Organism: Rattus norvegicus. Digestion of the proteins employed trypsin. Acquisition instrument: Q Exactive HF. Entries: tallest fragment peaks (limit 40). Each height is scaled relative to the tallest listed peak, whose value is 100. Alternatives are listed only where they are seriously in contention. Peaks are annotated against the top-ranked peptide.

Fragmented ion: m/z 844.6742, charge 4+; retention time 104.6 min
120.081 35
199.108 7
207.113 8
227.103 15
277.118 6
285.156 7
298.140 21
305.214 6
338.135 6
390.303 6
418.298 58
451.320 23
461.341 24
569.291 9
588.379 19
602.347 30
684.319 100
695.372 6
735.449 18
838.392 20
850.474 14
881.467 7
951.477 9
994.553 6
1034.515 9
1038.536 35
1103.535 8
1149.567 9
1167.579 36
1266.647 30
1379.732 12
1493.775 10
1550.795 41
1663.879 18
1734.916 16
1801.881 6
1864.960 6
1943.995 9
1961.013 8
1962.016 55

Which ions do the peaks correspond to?
m/z 451.320: y_1 +K[TMTpro]
m/z 588.379: y_2 +H
m/z 735.449: y_3 +F
m/z 850.474: y_4 +D
m/z 1038.536: y_6 +GM
m/z 1167.579: y_7 +E
m/z 1266.647: y_8 +V
m/z 1379.732: y_9 +L
m/z 1493.775: y_10 +N
m/z 1550.795: y_11 +G
m/z 1663.879: y_12 +L
m/z 1734.916: y_13 +A
m/z 1961.013: y_15 +PE
m/z 418.298: b_1 +[TMTpro]-I
m/z 569.291: b_2 +C[Trioxidation]
m/z 684.319: b_3 +D
m/z 838.392: b_5 +PG
m/z 951.477: b_6 +L
m/z 1149.567: y_7-H2O
m/z 1943.995: y_15-NH3
m/z 1034.515: b_7-H2O
m/z 390.303: a_1
m/z 199.108: internal EP-CO
m/z 227.103: internal EP
m/z 277.118: internal FE
m/z 285.156: internal LGN
m/z 298.140: internal PEA
m/z 120.081: immonium F
m/z 305.214: tag ion

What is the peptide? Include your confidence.
1. [TMTpro]-IC[Trioxidation]DPGLTSFEPEALGNLVEGMDFHK[TMTpro]	fairly high

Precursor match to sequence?
Theoretical m/z = 844.6738, thus error = +0.5 ppm.